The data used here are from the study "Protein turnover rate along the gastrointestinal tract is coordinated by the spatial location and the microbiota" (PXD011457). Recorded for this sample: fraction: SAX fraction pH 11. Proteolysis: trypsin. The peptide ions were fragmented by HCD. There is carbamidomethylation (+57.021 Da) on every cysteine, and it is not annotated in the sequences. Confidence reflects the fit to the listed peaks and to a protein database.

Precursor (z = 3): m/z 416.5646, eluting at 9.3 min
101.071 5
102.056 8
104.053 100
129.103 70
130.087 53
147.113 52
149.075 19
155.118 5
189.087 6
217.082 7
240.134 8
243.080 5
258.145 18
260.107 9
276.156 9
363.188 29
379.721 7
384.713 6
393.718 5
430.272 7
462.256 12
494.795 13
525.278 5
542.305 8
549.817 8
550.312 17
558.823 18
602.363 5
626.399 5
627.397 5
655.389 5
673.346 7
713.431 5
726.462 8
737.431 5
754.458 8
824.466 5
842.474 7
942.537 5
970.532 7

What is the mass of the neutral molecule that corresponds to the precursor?
1246.672 Da [(m/z − 1.00728) × 3].

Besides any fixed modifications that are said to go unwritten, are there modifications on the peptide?
No, none to report.

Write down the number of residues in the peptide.
A total of 10 residues.

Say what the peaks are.
101.071	imm Q
102.056	imm E
104.053	imm M
129.103	y1-H2O
130.087	y1-NH3
147.113	y1
189.087	internal SE-CO
217.082	internal SE
243.080	b2-NH3
258.145	y2-H2O
260.107	b2
276.156	y2
363.188	y3
384.713	b6-H2O^2+
393.718	b6^2+
430.272	y7^2+
462.256	y4
494.795	y8^2+
542.305	internal QERK
549.817	y9-H2O^2+
550.312	y9-NH3^2+
558.823	y9^2+
673.346	b5

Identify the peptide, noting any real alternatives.
MQERKLVSEK
Match confidence: almost certain, 99%
Lower-ranked matches: none found

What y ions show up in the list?
y1, y2, y3, y4, y7, y8 and y9.

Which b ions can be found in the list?
b2, b5 and b6.

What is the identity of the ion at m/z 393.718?
Peak m/z 393.718 -> b6^2+: the first 6 residues (MQERKL), charge 2+.

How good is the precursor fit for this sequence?
Calculated m/z 416.5641 implies an error of +1.3 ppm.